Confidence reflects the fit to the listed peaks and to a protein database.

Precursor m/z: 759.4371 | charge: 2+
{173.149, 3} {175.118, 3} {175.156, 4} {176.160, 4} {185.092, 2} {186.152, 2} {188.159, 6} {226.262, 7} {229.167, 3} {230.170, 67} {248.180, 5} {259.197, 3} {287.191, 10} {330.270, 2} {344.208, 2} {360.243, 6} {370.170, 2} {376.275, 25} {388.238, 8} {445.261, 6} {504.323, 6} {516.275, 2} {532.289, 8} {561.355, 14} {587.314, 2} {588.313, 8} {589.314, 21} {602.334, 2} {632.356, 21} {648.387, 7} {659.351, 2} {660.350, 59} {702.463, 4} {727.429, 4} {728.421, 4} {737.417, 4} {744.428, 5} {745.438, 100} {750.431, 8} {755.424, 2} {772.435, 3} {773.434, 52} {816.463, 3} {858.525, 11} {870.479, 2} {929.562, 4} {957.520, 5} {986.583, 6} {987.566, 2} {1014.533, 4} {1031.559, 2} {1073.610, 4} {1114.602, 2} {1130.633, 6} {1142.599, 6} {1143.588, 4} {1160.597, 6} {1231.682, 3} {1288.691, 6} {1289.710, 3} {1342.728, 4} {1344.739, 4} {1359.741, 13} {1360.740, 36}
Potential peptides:
- [TMT6plex]-GTGSGALPSGQK[TMT6plex] - 99%
Modifications: a TMT 6/10/11-plex tag on the N-terminus and a TMT 6/10/11-plex tag on K12
Calculated monoisotopic mass: 1516.8615 Da
Mass error: -1.2 ppm
Bonds covered: 11 of 11
Organism: Homo sapiens
Order not shown by the fragments: none
Fragment annotation:
{173.149, 3}[?] {175.118, 3}[?] {175.156, 4}[?] {176.160, 4}[?] {185.092, 2}[internal PS] {186.152, 2}[?] {188.159, 6}[?] {226.262, 7}[?] {229.167, 3}[?] {230.170, 67}[cleaved tag] {248.180, 5}[?] {259.197, 3}[a1] {287.191, 10}[b1] {330.270, 2}[?] {344.208, 2}[?] {360.243, 6}[a2] {370.170, 2}[internal PSGQ] {376.275, 25}[y1] {388.238, 8}[b2] {445.261, 6}[b3] {504.323, 6}[?] {516.275, 2}[?] {532.289, 8}[b4] {561.355, 14}[y3] {587.314, 2}[?] {588.313, 8}[?] {589.314, 21}[b5] {602.334, 2}[?] {632.356, 21}[a6] {648.387, 7}[y4] {659.351, 2}[?] {660.350, 59}[b6] {702.463, 4}[?] {727.429, 4}[y5-H2O] {728.421, 4}[?] {737.417, 4}[?] {744.428, 5}[?] {745.438, 100}[y5] {750.431, 8}[p-H2O++] {755.424, 2}[b7-H2O] {772.435, 3}[?] {773.434, 52}[b7] {816.463, 3}[?] {858.525, 11}[y6] {870.479, 2}[b8] {929.562, 4}[y7] {957.520, 5}[b9] {986.583, 6}[y8] {987.566, 2}[?] {1014.533, 4}[b10] {1031.559, 2}[?] {1073.610, 4}[y9] {1114.602, 2}[a11] {1130.633, 6}[y10] {1142.599, 6}[b11] {1143.588, 4}[?] {1160.597, 6}[?] {1231.682, 3}[y11] {1288.691, 6}[?] {1289.710, 3}[?] {1342.728, 4}[?] {1344.739, 4}[?] {1359.741, 13}[?] {1360.740, 36}[?]

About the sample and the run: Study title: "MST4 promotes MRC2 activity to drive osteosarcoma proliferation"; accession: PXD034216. The biological material was derived from Homo sapiens. Experimental condition: strain: SaOS-2; material: osteosarcoma cells; tmt mix: MST4 overexpression and empty vector control, three replicates each. The digestion used trypsin. Precursors were fragmented using HCD; instrument: Orbitrap Fusion.